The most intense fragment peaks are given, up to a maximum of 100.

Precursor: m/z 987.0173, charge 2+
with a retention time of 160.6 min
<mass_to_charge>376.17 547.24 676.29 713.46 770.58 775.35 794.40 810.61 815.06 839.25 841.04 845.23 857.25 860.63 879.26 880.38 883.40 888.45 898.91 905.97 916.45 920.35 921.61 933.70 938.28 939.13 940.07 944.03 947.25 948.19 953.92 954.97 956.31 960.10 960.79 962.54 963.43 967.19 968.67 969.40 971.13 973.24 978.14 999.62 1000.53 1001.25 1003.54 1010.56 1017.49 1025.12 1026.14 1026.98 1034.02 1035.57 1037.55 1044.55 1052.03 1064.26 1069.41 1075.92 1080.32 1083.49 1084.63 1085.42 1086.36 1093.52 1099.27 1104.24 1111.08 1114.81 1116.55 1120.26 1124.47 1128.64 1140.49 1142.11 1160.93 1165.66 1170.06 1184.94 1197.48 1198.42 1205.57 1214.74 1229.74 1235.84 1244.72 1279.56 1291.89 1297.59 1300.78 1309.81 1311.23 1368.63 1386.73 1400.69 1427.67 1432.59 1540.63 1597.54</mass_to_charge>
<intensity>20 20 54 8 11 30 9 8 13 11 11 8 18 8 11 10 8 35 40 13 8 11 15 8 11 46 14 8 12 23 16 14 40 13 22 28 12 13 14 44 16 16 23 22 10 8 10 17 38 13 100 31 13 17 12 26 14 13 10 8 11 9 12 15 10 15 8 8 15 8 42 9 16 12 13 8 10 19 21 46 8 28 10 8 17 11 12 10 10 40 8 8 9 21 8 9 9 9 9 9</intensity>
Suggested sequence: EEVGEEAIVELVENGK(+229.16)
ID confidence: 0.99
Next best: none in contention
Chemical formula: C82[13C]4H142N19[15N]O32
Precursor error: -0.2 ppm
Intensity explained: 28%
Protein match: Myosin-9 (MYH9, P35579)
Organism: Homo sapiens
Precursor neutral mass: 1972.020 Da
Peak assignments: 376.17 [y(1)] | 547.24 [y(3)] | 676.29 [y(4)] | 775.35 [y(5)] | 839.25 [b(8)-H2O] | 857.25 [b(8)] | 888.45 [y(6)] | 938.28 [b(9)-H2O] | 956.31 [b(9)] | 978.14 [parent-H2O++] | 1017.49 [y(7)] | 1085.42 [b(10)] | 1086.36 [b(10) iso1] | 1116.55 [y(8)] | 1198.42 [b(11)] | 1229.74 [y(9)] | 1279.56 [b(12)-H2O] | 1297.59 [b(12)] | 1300.78 [y(10)] | 1540.63 [b(14)]

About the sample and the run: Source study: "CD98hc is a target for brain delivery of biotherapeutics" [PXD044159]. Taxon: Homo sapiens. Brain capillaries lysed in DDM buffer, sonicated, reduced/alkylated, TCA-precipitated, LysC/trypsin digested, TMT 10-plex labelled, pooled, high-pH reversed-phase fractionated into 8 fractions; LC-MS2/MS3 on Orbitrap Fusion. Digestion was done with trypsin. Which instrument and fragmentation? Orbitrap Fusion and CID. Expect fragment mass errors of up to 0.5 m/z.